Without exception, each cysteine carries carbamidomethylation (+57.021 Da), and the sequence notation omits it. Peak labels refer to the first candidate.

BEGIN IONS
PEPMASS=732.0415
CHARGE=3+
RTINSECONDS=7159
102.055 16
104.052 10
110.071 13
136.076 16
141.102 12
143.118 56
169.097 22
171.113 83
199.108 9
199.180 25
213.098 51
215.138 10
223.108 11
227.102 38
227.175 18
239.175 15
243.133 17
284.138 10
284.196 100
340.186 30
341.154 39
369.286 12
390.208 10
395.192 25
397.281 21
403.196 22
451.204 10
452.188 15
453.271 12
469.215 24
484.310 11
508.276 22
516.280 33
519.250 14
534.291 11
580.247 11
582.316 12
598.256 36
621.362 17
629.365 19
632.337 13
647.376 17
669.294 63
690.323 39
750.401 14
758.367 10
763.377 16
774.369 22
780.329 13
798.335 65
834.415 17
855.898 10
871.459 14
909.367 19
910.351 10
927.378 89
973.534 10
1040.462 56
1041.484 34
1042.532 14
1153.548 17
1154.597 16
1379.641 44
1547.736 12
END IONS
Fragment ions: y2 +HG (213.098), y3 +A (284.138), y4 +G (341.154), y5 +Q (469.215), y6 +E (598.256), y7 +A (669.294), y8 +E (798.335), y9 +E (927.378), y10 +L (1040.462), y11 +I (1153.548), y13 +PE (1379.641), y13(2+) (690.323), y15 +PA (1547.736), y15(2+) (774.369), y16(2+) +Y (855.898), b2 +AV (171.113), b3 +L (284.196), b4 +I (397.281), b5 +S (484.310), b6 +Y (647.376), y5-NH3 (452.188), y6-H2O (580.247), y8-H2O (780.329), y9-H2O (909.367), y9-NH3 (910.351), b6-H2O (629.365), a2 (143.118), a4 (369.286), internal-PA-CO (141.102), internal-PA (169.097), internal-PE-CO (199.108), internal-LI-CO (199.180), internal-EI-CO (215.138), internal-PE (227.102), internal-LI (227.175), internal-EI (243.133), internal-PEI (340.186), internal-PAPE (395.192), internal-PEIL (453.271), internal-PAPEI (508.276), internal-PEILE (582.316), internal-PAPEIL (621.362), imm E (102.055), imm H (110.071), imm Y (136.076)
ID: AVLISYPAPEILEEAEQGAHG
P(correct): 99%
Elemental formula: C98H152N24O33 | Calculated monoisotopic mass: 2193.0954 Da | Mass error: +3.3 ppm | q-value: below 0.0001 | Neutral mass: 2193.103 Da | Residues whose order the peaks leave open: A1-V2, P7-A8, P9-E10, H20-G21
Probably mixed in: MKDLNAADIEGAMAMIEGSAR (3+, m/z 732.01): y4 (390.208), y5 (519.250), y6 (632.337), y7 (763.377), y8 (834.415)

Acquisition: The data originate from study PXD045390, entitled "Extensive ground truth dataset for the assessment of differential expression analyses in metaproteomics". The proteins had been digested by trypsin. Acquisition details: instrument Orbitrap Exploris 480, fragmentation HCD.